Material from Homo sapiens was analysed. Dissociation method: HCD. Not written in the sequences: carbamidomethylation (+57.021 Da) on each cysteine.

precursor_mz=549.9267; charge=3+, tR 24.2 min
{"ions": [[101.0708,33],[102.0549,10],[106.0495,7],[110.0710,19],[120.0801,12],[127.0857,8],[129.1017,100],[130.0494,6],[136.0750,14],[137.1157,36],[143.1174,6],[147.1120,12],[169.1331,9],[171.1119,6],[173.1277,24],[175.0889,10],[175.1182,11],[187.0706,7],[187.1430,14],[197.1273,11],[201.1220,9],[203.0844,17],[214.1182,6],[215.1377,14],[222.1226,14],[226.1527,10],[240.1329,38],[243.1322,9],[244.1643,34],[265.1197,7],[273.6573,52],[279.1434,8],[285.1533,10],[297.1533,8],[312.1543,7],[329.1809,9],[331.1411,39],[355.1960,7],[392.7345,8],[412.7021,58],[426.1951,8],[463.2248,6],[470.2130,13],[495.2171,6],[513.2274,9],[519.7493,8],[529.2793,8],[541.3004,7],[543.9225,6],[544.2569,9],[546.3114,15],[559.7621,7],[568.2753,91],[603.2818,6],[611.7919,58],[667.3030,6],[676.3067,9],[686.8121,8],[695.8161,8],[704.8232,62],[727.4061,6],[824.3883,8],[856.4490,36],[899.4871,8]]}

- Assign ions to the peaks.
  175.1182 y1
546.3114 y5
273.6573 y5++
412.7021 y7++
470.2130 y8++
519.7493 y9++
568.2753 y10++
611.7919 y11++
676.3067 y12++
704.8232 y13++
240.1329 b2
297.1533 b3
426.1951 b4
513.2274 b5
686.8121 b13++
529.2793 y5-NH3
559.7621 y10-NH3++
603.2818 y11-NH3++
667.3030 y12-H2O++
695.8161 y13-H2O++
222.1226 b2-H2O
279.1434 b3-H2O
495.2171 b5-H2O
543.9225 precursor-H2O+++
824.3883 precursor++
169.1331 internal PV-CO
187.0706 internal GE
197.1273 internal PV
312.1543 internal PVD
101.0708 Q immonium
102.0549 E immonium
136.0750 Y immonium
544.2569 precursor-H2O+++ isotope

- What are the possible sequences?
  (-17.03)-QKGESPVDYDGGRTR
Match confidence: 0.99

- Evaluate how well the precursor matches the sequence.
  Referenced to the computed m/z of 549.9289, the error is -4.0 ppm.

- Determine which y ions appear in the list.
  y1, y5, y7, y8, y9, y10, y11, y12 and y13.

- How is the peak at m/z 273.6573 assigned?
  At m/z 273.6573 the ion is y5++, which denotes the last 5 residues (GGRTR), charge 2+.

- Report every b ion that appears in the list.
  b2, b3, b4, b5 and b13.